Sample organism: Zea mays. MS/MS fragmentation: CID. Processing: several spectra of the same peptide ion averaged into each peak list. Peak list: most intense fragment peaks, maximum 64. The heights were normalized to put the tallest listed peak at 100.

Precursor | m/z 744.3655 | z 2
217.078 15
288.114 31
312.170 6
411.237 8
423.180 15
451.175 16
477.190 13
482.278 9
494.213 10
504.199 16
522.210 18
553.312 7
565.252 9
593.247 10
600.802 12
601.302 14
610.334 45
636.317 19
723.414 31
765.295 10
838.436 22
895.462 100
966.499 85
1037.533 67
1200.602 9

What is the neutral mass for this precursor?
By the relation M = (m/z − 1.00728) × 2, M is 1486.716 Da.

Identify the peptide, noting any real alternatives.
* SEAYAAGDLGAAVHR [0.99]

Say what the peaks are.
b2	217.08
b3	288.11
y2	312.17
y3	411.24
a4	423.18
b4	451.18
y4	482.28
a5	494.21
b5-H2O	504.20
b5	522.21
y5	553.31
a6	565.25
b6	593.25
y12^2	600.80
y12^2 isotope	601.30
y6	610.33
y13^2	636.32
y7	723.41
b8	765.30
y8	838.44
y9	895.46
y10	966.50
y11	1037.53
y12	1200.60

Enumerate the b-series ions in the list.
b2, b3, b4, b5, b6 and b8.